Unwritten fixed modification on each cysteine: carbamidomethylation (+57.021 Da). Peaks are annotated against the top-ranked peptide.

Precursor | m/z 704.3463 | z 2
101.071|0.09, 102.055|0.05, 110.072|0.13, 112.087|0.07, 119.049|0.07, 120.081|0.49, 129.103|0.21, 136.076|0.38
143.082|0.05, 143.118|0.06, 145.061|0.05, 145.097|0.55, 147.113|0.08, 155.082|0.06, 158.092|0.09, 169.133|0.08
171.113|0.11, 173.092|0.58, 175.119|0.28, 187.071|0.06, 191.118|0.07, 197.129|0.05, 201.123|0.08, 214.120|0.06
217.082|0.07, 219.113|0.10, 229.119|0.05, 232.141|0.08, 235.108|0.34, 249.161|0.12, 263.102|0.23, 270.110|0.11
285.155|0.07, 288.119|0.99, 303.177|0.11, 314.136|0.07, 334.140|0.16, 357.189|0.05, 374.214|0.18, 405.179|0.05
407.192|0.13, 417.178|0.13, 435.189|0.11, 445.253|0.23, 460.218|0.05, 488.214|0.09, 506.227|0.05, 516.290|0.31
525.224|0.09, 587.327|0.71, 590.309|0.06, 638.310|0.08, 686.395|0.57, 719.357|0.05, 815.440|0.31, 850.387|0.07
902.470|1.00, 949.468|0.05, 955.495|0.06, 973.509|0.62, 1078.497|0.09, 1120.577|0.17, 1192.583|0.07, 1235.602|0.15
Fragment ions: {"175.12": "y1 +R", "232.14": "y2 +G", "303.18": "y3 +A", "374.21": "y4 +A", "445.25": "y5 +A", "516.29": "y6 +A", "587.33": "y7 +A", "686.40": "y8 +V", "815.44": "y9 +E", "902.47": "y10 +S", "973.51": "y11 +A", "1120.58": "y12 +F", "1235.60": "y13 +D", "173.09": "b2 +TA", "288.12": "b3 +D", "435.19": "b4 +F", "506.23": "b5 +A", "158.09": "y1-17", "357.19": "y4-17", "955.50": "y11-18", "155.08": "b2-18", "270.11": "b3-18", "417.18": "b4-18", "488.21": "b5-18", "145.10": "a2", "407.19": "a4", "143.08": "int(AA)", "143.12": "int(VA-28)", "171.11": "int(VA)", "187.07": "int(AD)", "191.12": "int(FA-28)", "201.12": "int(EV-28)", "214.12": "int(AAA)", "217.08": "int(SE)", "219.11": "int(FA)", "229.12": "int(EV)", "235.11": "int(DF-28)", "263.10": "int(DF)", "285.16": "int(AAAA)", "334.14": "int(ADF)", "405.18": "int(ADFA)", "102.06": "Imm-E", "112.09": "Imm-R-17", "120.08": "Imm-F"}
Top candidate: TADFASEVAAAAAGR
Match confidence: confident, 99%
Competing matches: nothing close
PTMs: none
Calculated monoisotopic mass: 1406.6790 Da
Precursor error: -0.7 ppm
Share of listed intensity explained: 84%
Protein: Elongation factor Ts (tsf, Q7WJ93)
Location: 277-291
Organism: Bordetella bronchiseptica
Neutral mass: 1406.678 Da
Order not shown by the fragments: T1-A2

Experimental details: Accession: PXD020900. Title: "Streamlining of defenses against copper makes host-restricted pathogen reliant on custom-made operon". The specimen is from Bordetella bronchiseptica. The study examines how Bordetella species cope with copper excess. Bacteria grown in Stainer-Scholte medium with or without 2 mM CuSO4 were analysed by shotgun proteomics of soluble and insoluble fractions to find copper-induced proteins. The protein sample was treated with trypsin for digestion. The measurements were made on Q Exactive.